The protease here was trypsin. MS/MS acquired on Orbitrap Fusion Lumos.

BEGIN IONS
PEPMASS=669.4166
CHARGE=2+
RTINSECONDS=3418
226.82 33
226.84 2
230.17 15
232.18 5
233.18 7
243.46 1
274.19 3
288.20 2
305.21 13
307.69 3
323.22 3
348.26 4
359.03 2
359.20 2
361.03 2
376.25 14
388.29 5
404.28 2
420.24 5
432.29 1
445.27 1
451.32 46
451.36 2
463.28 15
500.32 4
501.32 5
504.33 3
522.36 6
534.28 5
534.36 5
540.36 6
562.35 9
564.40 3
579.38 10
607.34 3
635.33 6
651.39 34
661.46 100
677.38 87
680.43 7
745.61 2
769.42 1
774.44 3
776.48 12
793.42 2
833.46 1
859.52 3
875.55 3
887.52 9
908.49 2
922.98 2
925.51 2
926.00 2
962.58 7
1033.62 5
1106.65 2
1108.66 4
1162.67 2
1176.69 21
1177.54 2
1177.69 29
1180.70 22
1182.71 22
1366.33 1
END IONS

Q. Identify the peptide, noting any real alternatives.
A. (tmtpro)-ASVDPLK(tmtpro) (99%)

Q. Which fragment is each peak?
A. 305.21 = intact tag, 348.26 = a1, 376.25 = b1, 445.27 = b2-H2O, 451.32 = y1, 463.28 = b2, 534.36 = a3, 562.35 = b3, 564.40 = y2, 661.46 = y3, 677.38 = b4, 774.44 = b5, 776.48 = y4, 859.52 = a6, 875.55 = y5, 887.52 = b6, 962.58 = y6